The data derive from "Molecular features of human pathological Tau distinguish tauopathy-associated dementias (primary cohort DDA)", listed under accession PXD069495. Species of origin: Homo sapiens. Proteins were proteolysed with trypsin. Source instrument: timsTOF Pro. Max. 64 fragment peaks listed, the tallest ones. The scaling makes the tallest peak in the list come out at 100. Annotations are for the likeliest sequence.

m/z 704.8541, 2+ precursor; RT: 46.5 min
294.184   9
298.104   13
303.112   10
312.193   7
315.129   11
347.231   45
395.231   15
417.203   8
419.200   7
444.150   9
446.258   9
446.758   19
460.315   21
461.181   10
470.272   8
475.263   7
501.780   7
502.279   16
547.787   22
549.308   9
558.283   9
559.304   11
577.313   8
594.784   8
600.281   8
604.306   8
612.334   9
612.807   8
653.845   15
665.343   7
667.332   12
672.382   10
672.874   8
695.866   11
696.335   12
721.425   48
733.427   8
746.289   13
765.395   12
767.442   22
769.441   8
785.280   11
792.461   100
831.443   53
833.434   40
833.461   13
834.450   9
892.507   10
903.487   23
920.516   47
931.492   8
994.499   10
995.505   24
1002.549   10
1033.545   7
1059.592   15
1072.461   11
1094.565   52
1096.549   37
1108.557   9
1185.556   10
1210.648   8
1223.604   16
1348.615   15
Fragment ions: 298.104: b3-NH3 | 315.129: b3 | 347.231: y3 | 460.315: y4 | 547.787: y9^2+ | 696.335: precursor-NH3^2+ | 721.425: y6 | 785.280: b7-NH3 | 792.461: y7 | 903.487: y8-NH3 | 920.516: y8 | 1094.565: y9 | 1223.604: y10
Ranking:
  ANEC(+71.04)QANFISIK (secure)
Formula: C60H97N17O20S
Monoisotopic mass: 1407.6816 Da
Precursor mass error: +8.5 ppm
Bond coverage: 7 of 11
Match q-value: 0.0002
Taxon: Homo sapiens
Precursor neutral mass: 1407.694 Da
Order taken from the database: A1-N2, N7-F8, S10-K12